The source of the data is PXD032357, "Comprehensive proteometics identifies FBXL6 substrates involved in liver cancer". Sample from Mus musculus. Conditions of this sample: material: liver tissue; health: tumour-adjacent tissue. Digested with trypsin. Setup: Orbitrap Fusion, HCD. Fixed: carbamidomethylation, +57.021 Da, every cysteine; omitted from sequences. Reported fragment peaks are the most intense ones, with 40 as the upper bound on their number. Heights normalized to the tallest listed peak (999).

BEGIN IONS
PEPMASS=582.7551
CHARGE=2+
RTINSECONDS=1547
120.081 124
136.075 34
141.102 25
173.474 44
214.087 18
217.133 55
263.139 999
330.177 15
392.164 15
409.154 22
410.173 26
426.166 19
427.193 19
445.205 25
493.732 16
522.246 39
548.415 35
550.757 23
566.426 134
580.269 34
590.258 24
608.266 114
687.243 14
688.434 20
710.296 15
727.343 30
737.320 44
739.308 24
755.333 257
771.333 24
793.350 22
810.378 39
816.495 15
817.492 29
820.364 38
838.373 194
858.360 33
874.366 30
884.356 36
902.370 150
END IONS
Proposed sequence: K(+114.04)SDYFM(+15.99)PF
Chance of being right: 99%
Also possible: none in contention
Modifications: a diglycine remnant of ubiquitin on K1 and oxidation on M6
Elemental formula: C54H73N11O16S
Calculated monoisotopic mass: 1163.4957 Da
Bond coverage: 5 of 7
Precursor neutral mass: 1163.496 Da
Fragment annotation:
* 263.139 = y2
* 755.333 = b5
* 838.373 = b6-CH4SO
* 902.370 = b6
* 120.081 = immonium F
* 608.266 = b4
* 737.320 = b5-H2O
* 884.356 = b6-H2O
* 580.269 = a4
* 136.075 = immonium Y
* 858.360 = y7-CH4SO
* 727.343 = a5
* 410.173 = y3
* 445.205 = b3
* 771.333 = y6-CH4SO
* 590.258 = b4-H2O
* 550.757 = prec-CH4SO++
* 427.193 = b3-H2O
* 426.166 = int. DYF
* 330.177 = b2
* 392.164 = y3-H2O